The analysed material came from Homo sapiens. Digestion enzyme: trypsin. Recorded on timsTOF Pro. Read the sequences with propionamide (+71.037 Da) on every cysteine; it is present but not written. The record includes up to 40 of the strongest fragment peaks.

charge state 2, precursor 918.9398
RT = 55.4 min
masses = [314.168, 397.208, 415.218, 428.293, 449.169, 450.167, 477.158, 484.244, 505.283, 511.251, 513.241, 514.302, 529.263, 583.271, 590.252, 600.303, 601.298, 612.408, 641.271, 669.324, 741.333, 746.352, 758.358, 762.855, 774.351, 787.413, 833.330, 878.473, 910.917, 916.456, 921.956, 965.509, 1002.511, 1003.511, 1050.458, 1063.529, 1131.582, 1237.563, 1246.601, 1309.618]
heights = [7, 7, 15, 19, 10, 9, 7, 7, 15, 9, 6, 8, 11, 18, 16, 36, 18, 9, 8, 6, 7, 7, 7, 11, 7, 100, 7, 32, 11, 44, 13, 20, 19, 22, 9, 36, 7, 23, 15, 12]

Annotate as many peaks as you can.
y_4+ = 505.283 | y_7+ +PAN = 787.413 | y_8+ +E = 916.456 | y_9+ +F = 1063.529 | y_10+ +C = 1237.563 | b_3+ +AEI = 314.168 | b_4+ +T = 415.218 | b_5+ +N = 529.263 | b_6+ +A = 600.303 | b_7+ +C = 774.351 | b_9+ +FE = 1050.458 | b_4-H2O+ = 397.208 | b_5-H2O+ = 511.251 | b_6-NH3+ = 583.271 | a_7+ = 746.352

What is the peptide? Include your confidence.
* AEITNACFEPANQMVK, probability 99%

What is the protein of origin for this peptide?
Tubulin alpha-1A chain (TUBA1A, Q71U36), residues 289 to 304 (not unique: other genes encoding it, 5).

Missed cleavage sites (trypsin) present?
It has none.

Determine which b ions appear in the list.
b3, b4, b5, b6, b7 and b9.

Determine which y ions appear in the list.
y4, y7, y8, y9 and y10.